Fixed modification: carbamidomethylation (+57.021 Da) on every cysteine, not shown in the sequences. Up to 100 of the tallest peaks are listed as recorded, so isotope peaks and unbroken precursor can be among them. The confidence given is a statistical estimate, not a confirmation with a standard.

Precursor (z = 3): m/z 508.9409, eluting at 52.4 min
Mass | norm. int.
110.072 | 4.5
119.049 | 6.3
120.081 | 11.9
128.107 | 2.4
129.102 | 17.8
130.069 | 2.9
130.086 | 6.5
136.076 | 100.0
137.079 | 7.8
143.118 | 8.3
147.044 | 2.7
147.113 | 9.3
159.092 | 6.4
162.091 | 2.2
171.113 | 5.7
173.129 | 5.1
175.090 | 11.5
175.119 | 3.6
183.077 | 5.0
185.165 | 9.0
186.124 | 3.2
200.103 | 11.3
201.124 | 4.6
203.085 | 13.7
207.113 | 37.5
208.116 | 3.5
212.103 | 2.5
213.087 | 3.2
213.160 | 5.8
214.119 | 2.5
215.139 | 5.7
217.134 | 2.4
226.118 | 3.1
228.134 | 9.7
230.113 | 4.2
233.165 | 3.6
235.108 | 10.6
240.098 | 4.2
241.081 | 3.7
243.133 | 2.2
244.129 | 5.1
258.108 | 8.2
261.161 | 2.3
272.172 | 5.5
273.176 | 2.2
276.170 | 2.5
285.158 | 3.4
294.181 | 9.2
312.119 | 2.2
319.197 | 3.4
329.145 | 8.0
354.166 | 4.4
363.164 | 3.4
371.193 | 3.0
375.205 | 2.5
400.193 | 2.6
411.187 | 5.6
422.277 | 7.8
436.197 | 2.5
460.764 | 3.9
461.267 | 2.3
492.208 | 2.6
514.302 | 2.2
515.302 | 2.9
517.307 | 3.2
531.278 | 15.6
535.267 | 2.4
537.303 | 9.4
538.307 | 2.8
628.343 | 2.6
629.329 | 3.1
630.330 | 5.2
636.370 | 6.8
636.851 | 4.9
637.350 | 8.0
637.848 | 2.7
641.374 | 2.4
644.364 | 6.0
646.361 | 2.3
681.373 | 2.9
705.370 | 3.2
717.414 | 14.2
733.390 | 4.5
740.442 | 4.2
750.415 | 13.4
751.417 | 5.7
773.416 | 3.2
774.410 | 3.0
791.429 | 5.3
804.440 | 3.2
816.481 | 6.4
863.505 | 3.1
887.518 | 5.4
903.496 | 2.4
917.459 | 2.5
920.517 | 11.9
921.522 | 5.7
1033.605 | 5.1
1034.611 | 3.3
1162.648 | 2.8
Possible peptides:
  YAQELGLNVDKFK - 99%
Modifications: none
Chemical formula: C70H109N17O21
Monoisotopic mass: 1523.7984 Da
Precursor mass error: +1.6 ppm
Backbone bonds with an ion: 12 of 12
Source protein: DSBA-like thioredoxin domain protein (MXAN_3206, Q1D7G6)
Position in protein: 474-486
Taxon: Myxococcus xanthus
Identified fragments: 120.081 imm(F) | 129.102 y1-H2O | 130.086 y1-NH3 | 136.076 imm(Y) | 137.079 imm(Y) isotope | 143.118 int LG-CO | 147.113 y1 | 171.113 int LG | 186.124 int NV-CO | 200.103 int AQ | 207.113 a2 | 208.116 a2 isotope | 214.119 int NV | 215.139 int EL-CO | 228.134 int LN | 230.113 int QE-CO | 235.108 b2 | 240.098 int QE-H2O | 243.133 int EL | 244.129 int DK | 258.108 int QE | 276.170 y2-H2O | 285.158 int GLN | 294.181 y2 | 329.145 int AQE | 363.164 b3 | 371.193 int QEL | 422.277 y3 | 460.764 y8++ | 461.267 y8++ isotope | 492.208 b4 | 517.307 y9++ | 537.303 y4 | 538.307 y4 isotope | 636.370 y5 | 636.851 y11-H2O++ | 637.350 y11-NH3++ | 637.848 y11-NH3++ isotope | 681.373 y12++ | 733.390 y6-NH3 | 750.415 y6 | 751.417 y6 isotope | 863.505 y7 | 903.496 y8-NH3 | 920.517 y8 | 921.522 y8 isotope | 1033.605 y9 | 1034.611 y9 isotope | 1162.648 y10

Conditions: The sample derives from Myxococcus xanthus DK 1622. Sample details: strain: DK1622 derivative. Enzymatic digestion was performed using trypsin. These spectra were measured on Q Exactive.